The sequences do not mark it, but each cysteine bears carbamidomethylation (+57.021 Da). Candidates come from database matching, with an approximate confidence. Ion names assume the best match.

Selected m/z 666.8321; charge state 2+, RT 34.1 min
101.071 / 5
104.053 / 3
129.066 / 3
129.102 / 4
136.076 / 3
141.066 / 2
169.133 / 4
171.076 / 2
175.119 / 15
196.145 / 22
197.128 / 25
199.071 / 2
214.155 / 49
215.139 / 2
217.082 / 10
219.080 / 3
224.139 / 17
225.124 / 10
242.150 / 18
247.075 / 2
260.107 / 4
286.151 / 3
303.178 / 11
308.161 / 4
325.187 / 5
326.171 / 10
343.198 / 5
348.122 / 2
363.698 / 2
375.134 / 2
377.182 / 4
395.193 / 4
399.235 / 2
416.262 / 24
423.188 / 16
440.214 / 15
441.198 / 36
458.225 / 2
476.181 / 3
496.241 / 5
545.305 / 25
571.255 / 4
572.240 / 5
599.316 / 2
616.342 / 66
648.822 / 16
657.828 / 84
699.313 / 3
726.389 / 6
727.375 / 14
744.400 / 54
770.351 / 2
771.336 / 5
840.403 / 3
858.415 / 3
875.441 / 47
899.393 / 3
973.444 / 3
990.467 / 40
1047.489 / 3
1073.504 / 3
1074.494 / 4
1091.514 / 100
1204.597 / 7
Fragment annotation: y1 +R at 175.119; y2 +Q at 303.178; y3 +L at 416.262; y4 +E at 545.305; y5 +A at 616.342; y6 +Q at 744.400; y7 +M at 875.441; y8 +D at 990.467; y9 +T at 1091.514; y10 +L at 1204.597; b2 +QL at 242.150; b3 +T at 343.198; b4 +D at 458.225; y2-NH3 at 286.151; y3-NH3 at 399.235; y5-NH3 at 599.316; y6-H2O at 726.389; y6-NH3 at 727.375; y6-H2O++ at 363.698; y7-NH3 at 858.415; y8-NH3 at 973.444; y9-H2O at 1073.504; y9-NH3 at 1074.494; b2-H2O at 224.139; b2-NH3 at 225.124; b3-H2O at 325.187; b3-NH3 at 326.171; b4-H2O at 440.214; b4-NH3 at 441.198; b5-H2O at 571.255; b5-NH3 at 572.240; b6-H2O at 699.313; b7-H2O at 770.351; b7-NH3 at 771.336; b8-H2O at 899.393; a1 at 101.071; a2 at 214.155; prec-H2O++ at 657.828; internal-LT-H2O at 197.128; internal-TD-H2O at 199.071; internal-LT at 215.139; internal-TD at 217.082; internal-DM-CO at 219.080; internal-DM at 247.075; internal-MQ at 260.107; internal-TDM at 348.122; internal-DMQ at 375.134; internal-TDMQ at 476.181; immonium M at 104.053
Candidate sequences:
#1 QLTDMQAELQR - confident
Modified residues: none; Molecular formula: C54H93N17O20S; Calculated monoisotopic mass: 1331.6503 Da; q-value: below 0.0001; Stretches of unproven order: none

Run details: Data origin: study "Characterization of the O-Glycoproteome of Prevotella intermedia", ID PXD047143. Sample origin: Prevotella intermedia ATCC 25611 = DSM 20706. Recorded for this sample: strain: ATCC 25611. The digest was prepared with trypsin. Source instrument: Orbitrap Fusion Lumos.